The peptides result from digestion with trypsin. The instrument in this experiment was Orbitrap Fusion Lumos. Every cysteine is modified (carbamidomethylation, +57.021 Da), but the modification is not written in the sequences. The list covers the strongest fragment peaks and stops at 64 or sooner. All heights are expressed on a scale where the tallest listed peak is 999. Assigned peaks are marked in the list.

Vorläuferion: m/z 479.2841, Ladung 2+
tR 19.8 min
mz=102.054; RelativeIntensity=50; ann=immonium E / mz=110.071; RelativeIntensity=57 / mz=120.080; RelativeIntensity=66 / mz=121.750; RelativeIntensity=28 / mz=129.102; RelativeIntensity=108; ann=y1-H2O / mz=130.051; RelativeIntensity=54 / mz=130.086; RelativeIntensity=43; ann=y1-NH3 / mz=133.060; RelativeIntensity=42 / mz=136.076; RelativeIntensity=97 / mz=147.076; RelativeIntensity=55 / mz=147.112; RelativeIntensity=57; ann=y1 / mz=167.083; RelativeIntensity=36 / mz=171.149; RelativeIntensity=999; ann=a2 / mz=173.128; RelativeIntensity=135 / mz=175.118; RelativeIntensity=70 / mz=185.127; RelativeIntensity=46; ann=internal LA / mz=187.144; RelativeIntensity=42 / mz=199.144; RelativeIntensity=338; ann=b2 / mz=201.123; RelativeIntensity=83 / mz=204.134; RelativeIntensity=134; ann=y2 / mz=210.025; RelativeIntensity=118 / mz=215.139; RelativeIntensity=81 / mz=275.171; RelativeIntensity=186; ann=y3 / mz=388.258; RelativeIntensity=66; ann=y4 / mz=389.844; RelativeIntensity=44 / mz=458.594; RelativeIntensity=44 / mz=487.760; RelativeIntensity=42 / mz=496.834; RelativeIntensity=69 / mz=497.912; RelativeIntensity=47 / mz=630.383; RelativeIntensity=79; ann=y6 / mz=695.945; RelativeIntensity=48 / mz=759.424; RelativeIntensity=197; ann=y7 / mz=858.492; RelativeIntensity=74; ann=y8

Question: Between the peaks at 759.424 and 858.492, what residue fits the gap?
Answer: The gap comes to 99.068. The residue that fits is valine (V), residue mass 99.068.

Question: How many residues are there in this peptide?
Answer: Residues: 9.

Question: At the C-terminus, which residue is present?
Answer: K, that is, lysine.

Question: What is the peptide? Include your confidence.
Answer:
1. VVEIELAGK	almost certain

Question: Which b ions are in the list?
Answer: b2.